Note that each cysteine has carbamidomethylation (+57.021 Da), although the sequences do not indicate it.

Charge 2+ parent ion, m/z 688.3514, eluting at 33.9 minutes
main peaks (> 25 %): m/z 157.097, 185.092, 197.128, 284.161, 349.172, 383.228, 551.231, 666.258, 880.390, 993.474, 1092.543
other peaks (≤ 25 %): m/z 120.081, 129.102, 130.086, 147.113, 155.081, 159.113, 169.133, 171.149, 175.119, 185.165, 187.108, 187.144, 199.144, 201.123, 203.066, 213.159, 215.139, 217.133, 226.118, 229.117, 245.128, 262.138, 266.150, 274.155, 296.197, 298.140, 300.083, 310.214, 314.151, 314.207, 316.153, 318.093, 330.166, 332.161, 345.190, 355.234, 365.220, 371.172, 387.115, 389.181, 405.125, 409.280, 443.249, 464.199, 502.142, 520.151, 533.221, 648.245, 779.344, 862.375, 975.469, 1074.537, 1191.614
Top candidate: SPVVITIDSDSDK
Conf.: secure
Other contenders: n/a
Calculated mass: 1374.6878 Da | Mass error: +0.3 ppm | Matched intensity: 86% | Observed mass: 1374.688 Da
Peak assignments: b3 at 284.161 | b2 at 185.092 | y8 at 880.390 | y9 at 993.474 | y5 at 551.231 | a2 at 157.097 | y6 at 666.258 | y3 at 349.172 | b4 at 383.228 | y10 at 1092.543 | int(PV) at 197.128 | y7 at 779.344 | int(PVV) at 296.197 | a4 at 355.234 | b3-H2O at 266.150 | int(PV-CO) at 169.133 | y4 at 464.199 | int(IT) at 215.139 | y1 at 147.113 | int(IT-CO) at 187.144 | y2 at 262.138 | y1-H2O at 129.102 | int(VV-CO) at 171.149 | int(TID) at 330.166 | y11 at 1191.614 | int(VV) at 199.144 | int(ID-CO) at 201.123 | int(ID) at 229.117 | int(VIT) at 314.207 | y8-H2O at 862.375 | int(DSDS) at 405.125 | int(VI) at 213.159 | y5-H2O at 533.221 | int(DSD) at 318.093 | int(VI-CO) at 185.165 | b4-H2O at 365.220 | y9-H2O at 975.469 | y6-H2O at 648.245 | int(DSD-H2O) at 300.083 | int(DS) at 203.066 | int(PVVI) at 409.280 | y1-NH3 at 130.086 | int(ITID) at 443.249 | y10-H2O at 1074.537

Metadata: Experimental condition: run type: standard. Fragmented by HCD. Source: synthetic peptides.